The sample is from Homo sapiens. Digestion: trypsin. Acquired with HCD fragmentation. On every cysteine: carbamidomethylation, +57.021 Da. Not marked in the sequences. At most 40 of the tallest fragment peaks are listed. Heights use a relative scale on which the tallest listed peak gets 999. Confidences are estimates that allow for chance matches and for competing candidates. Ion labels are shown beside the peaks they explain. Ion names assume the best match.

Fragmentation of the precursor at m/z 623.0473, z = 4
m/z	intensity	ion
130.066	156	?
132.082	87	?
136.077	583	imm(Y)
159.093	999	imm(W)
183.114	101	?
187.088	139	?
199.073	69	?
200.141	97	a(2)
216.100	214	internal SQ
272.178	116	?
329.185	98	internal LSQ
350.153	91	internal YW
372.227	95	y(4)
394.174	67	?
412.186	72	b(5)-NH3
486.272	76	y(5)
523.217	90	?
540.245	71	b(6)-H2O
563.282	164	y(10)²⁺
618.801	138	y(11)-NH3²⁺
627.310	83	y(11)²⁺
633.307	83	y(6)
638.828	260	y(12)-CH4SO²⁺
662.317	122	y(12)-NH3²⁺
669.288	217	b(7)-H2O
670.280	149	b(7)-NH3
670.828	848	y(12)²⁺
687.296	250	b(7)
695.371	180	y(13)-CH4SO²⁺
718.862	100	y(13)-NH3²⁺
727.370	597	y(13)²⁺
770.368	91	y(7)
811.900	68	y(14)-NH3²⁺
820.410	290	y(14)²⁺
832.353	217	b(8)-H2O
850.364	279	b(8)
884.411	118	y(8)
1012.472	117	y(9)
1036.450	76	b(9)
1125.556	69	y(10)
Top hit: QVGGSEEYWLSQIQNHM[+15.9949]NGPAK, 0.99
Modified residues: oxidation on M17 | Calculated monoisotopic mass: 2488.1441 Da | Mass error: +6.4 ppm | Bond coverage: 12 of 21 | From protein: Activity-regulated cytoskeleton-associated protein (ARC, Q7LC44) | Location: 230-251 | Measured neutral mass: 2488.160 Da | Order not fixed by the main ion series: Q1-E7, G19-K22